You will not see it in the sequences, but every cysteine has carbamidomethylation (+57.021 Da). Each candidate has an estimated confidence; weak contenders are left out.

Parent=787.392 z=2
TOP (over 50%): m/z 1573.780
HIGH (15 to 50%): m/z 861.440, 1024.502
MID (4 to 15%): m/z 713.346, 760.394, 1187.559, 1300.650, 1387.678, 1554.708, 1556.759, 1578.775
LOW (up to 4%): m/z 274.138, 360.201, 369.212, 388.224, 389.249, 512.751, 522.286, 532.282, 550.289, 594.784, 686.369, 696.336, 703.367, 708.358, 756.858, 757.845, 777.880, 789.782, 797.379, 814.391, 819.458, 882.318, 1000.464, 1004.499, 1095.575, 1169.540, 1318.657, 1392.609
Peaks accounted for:
m/z 274.138: b3
m/z 360.201: y3
m/z 369.212: b4-H2O
m/z 512.751: y8^2
m/z 532.282: b5-H2O
m/z 550.289: b5
m/z 703.367: y5
m/z 713.346: b6
m/z 760.394: y6
m/z 814.391: b7
m/z 861.440: y7
m/z 1000.464: b9
m/z 1024.502: y8
m/z 1169.540: y9-H2O
m/z 1187.559: y9
m/z 1300.650: y10
m/z 1387.678: y11
m/z 1573.780: p
Leading candidate: SVSLYYTGEK[hydroxyisobutyryl]GQR
How sure: 0.90
Alternatives: none
Monoisotopic mass: 1572.7784 Da | Cleavages seen: 9 of 12 | Source protein: Nucleolin (Ncl, P09405) | Location: 460-472 | Organism: Mus musculus | Observed mass: 1572.769 Da | Residues the ladder does not order: S1-V2, G11-R13

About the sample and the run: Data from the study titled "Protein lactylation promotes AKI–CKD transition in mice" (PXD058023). The sample was sourced from Mus musculus. Experimental condition: material: kidney. The proteins had been digested by trypsin. Instrument: timsTOF Pro. Charge deconvolution was applied to those fragments whose charge was readable.